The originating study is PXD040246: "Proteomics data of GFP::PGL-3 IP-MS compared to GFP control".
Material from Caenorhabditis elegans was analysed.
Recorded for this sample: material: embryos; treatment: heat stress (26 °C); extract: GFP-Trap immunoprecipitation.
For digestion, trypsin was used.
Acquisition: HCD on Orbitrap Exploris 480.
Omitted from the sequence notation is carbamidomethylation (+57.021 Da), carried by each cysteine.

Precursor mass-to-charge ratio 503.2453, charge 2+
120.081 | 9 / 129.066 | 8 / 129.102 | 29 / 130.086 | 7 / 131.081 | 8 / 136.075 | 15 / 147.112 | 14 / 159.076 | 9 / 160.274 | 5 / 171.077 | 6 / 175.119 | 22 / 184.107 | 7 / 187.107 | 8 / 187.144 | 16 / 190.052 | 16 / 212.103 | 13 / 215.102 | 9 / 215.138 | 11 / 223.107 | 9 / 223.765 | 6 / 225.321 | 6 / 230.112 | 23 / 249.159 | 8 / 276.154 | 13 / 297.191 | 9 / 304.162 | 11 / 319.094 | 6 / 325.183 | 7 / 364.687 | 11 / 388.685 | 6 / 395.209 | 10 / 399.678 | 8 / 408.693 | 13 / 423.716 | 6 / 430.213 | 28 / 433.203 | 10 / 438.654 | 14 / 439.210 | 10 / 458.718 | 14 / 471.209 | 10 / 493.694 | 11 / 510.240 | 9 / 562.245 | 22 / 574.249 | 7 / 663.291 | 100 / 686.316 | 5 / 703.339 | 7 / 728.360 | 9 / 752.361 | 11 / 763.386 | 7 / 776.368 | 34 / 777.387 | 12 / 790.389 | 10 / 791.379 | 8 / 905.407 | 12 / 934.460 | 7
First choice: AGTLTEEER (0.99)
Chemical formula: C40H68N12O18
Calculated monoisotopic mass: 1004.4775 Da
Protein's organism: Caenorhabditis elegans
Neutral mass: 1004.476 Da
Residues the ladder does not order: none
Ion assignments: 663.291 y5+ | 776.368 y6+ | 430.213 y7-H2O++ | 230.112 b3+ | 562.245 y4+ | 175.119 y1+ | 187.144 TL-CO internal | 458.718 y8-H2O++ | 212.103 b3-H2O+ | 215.138 TL internal | 304.162 y2+ | 439.210 y7++ | 433.203 y3+ | 159.076 GT internal | 131.081 GT-CO internal | 129.066 b2+ | 934.460 y8+ | 325.183 b4-H2O+ | 388.685 y6++